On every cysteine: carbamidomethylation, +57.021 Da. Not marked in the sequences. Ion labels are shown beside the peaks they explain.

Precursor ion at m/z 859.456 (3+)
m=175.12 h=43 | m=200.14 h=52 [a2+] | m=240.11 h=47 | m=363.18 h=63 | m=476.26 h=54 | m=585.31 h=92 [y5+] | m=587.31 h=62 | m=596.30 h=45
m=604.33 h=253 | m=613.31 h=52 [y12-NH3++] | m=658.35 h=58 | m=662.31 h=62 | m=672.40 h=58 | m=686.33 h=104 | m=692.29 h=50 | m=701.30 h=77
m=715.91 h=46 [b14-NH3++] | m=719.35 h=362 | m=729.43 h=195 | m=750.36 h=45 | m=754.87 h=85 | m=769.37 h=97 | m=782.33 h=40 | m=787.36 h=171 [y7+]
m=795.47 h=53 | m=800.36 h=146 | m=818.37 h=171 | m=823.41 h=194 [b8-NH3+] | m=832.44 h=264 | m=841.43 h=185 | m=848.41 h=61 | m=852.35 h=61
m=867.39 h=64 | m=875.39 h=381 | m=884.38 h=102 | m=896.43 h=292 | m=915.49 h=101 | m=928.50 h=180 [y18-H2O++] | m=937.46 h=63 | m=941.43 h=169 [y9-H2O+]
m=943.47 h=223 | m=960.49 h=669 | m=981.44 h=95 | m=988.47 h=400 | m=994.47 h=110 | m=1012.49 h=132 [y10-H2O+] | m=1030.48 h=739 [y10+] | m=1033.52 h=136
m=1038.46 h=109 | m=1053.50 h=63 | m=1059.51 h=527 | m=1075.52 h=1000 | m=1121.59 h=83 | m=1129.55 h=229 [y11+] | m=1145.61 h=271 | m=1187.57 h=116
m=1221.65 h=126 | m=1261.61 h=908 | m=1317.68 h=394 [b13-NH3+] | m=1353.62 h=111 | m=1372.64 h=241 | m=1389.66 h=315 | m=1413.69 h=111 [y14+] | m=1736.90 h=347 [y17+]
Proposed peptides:
* QVVSAAFHPILGNLVATASDDHSVK - probable
Elemental formula: C114H182N32O36; Protein: U4/U6 small nuclear ribonucleoprotein, putative (BN1205_103410, B9QJJ0); Residues: 546-570; Species: Toxoplasma gondii; Observed mass: 2575.346 Da
Apparently also in the isolation window: YTEHSTVGLAQQWDQLDQLGMR [z=3] - 175.12: y1+, 363.18: y3+, 476.26: y4+, 604.33: y5+, 719.35: y6+, 818.37: b7+, 832.44: y7+, 875.39: b8+, 960.49: y8+, 988.47: b9+, 1059.51: b10+, 1075.52: y9+, 1187.57: b11+, 1261.61: y10+, 1389.66: y11+

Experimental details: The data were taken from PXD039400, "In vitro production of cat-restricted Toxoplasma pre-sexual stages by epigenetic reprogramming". Species in the dataset: Homo sapiens and Toxoplasma gondii RH. enzyme=trypsin. Analysis was carried out on Q Exactive HF.